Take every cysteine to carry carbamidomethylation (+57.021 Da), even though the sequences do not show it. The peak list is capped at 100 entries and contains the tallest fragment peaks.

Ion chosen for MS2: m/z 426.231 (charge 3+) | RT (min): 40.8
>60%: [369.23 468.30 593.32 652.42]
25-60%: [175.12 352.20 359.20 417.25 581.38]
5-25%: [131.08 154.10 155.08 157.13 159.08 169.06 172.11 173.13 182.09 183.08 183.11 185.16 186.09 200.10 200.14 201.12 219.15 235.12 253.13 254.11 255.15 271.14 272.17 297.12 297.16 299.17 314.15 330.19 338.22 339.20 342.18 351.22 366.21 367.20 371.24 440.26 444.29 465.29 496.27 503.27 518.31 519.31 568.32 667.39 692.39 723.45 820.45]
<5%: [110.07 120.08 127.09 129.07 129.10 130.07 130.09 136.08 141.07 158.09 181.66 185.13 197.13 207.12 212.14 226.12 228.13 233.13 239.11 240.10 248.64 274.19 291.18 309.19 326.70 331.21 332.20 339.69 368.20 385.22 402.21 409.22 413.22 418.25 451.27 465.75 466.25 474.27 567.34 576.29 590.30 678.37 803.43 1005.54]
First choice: ASLGQQVPHPSR (confident)
Mods: none; Theoretical neutral mass: 1275.6684 Da; Source protein: Uncharacterized oxidoreductase Rv1144 (Rv1144, P9WGQ7); Organism: Mycobacterium tuberculosis; Neutral mass: 1275.671 Da
Ion assignments: 175.12 y1, 359.20 y3, 496.27 y4, 248.64 y4^2, 593.32 y5, 297.16 y5^2, 692.39 y6, 820.45 y7, 1005.54 y9, 503.27 y9^2, 159.08 b2, 158.09 y1-NH3, 342.18 y3-NH3, 576.29 y5-NH3, 803.43 y7-NH3, 402.21 y7-NH3^2, 465.75 y8-H2O^2, 466.25 y8-NH3^2, 141.07 b2-H2O, 131.08 a2, 299.17 int LGQ, 314.15 int GQQ, 413.22 int GQQV, 110.07 immonium H
Likely also present: QAAIVPPR, charge 2, m/z 426.26; its peaks: 200.10 b2, 271.14 b3, 272.17 y2, 369.23 y3, 468.30 y4, 581.38 y5, 652.42 y6, 723.45 y7

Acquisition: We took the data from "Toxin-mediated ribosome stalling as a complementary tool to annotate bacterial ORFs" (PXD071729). Derived from Mycobacterium tuberculosis H37Rv. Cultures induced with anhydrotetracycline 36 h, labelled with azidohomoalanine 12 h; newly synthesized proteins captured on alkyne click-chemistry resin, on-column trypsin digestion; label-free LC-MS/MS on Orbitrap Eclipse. Proteins were digested with trypsin. Instrument used: Orbitrap Eclipse.